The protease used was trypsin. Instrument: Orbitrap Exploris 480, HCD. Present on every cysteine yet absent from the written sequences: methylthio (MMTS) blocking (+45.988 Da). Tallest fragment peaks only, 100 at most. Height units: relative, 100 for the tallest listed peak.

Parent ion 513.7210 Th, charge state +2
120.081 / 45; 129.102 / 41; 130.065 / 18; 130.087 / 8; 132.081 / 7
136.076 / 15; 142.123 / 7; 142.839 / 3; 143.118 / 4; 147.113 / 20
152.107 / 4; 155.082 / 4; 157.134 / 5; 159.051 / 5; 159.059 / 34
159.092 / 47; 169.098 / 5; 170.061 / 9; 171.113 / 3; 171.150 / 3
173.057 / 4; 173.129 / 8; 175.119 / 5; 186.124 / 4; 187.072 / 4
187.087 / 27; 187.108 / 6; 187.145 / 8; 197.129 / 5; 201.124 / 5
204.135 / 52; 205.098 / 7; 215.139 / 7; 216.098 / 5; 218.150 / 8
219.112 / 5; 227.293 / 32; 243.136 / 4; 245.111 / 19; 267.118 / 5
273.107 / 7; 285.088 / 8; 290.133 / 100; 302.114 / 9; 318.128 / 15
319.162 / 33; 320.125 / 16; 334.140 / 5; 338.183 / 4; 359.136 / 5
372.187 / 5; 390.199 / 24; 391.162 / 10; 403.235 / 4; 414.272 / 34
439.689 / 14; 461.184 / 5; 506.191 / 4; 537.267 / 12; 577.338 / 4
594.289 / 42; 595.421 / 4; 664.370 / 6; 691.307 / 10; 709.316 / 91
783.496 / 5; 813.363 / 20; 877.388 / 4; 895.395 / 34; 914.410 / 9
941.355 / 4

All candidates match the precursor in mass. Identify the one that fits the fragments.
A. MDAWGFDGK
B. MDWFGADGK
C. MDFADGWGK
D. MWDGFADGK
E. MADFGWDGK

D, MWDGFADGK.

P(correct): 0.99
Fragment annotation: y1 147.11; y2 204.14; y3 319.16; y4 390.20; y5 537.27; y6 594.29; y7 709.32; y8 895.40; b2 318.13; y1-H2O 129.10; y1-NH3 130.09; y2-H2O 186.12; y2-NH3 187.11; y4-H2O 372.19; y4-NH3^2 187.09; y7-H2O 691.31; y8-H2O 877.39; y8-NH3^2 439.69; a2 290.13; DG internal 173.06; AD internal 187.07; GF internal 205.10; FA internal 219.11; WD internal 302.11; DGF internal 320.13; FAD internal 334.14; WDG internal 359.14; DGFA internal 391.16; imm. F 120.08; imm. W 159.09